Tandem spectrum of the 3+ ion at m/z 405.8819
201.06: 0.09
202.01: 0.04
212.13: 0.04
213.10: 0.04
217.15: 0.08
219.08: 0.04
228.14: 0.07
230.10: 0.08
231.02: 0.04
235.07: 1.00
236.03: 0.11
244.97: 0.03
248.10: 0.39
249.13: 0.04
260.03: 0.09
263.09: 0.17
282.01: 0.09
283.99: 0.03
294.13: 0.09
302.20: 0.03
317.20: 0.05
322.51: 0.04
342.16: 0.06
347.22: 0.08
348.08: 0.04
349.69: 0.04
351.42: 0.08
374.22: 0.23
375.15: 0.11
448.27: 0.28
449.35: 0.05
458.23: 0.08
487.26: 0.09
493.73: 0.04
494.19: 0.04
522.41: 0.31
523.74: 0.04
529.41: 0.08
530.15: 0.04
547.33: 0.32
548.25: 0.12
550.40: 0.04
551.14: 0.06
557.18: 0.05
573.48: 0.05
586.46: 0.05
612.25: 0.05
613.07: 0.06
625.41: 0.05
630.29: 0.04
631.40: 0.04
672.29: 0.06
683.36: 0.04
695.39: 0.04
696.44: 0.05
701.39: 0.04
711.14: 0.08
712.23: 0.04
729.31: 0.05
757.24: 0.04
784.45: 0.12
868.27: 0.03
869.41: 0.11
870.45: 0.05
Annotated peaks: y2 (260.03), y3 (317.20), y4 (374.22), y5 (487.26), y6 (586.46), y6++ (294.13), y7 (701.39), y7++ (351.42), y9++ (493.73), y10++ (522.41), b3 (230.10), b6 (630.29), b7 (729.31)
Suggested sequence: GDGERDVLGGLK (firm)
Modified residues: none | Matched intensity: 20% | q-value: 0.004 | Neutral mass: 1214.624 Da

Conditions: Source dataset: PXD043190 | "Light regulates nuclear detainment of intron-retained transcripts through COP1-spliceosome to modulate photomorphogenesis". Biological source: Arabidopsis thaliana. Sample details: genotype: DCS5 overexpression (YFP tag); treatment: immunoprecipitation bait DCS5 (YFP tag). Protease for the digest: trypsin. Data were collected with HCD fragmentation on Orbitrap Fusion. Fragment tolerance: 0.5 m/z.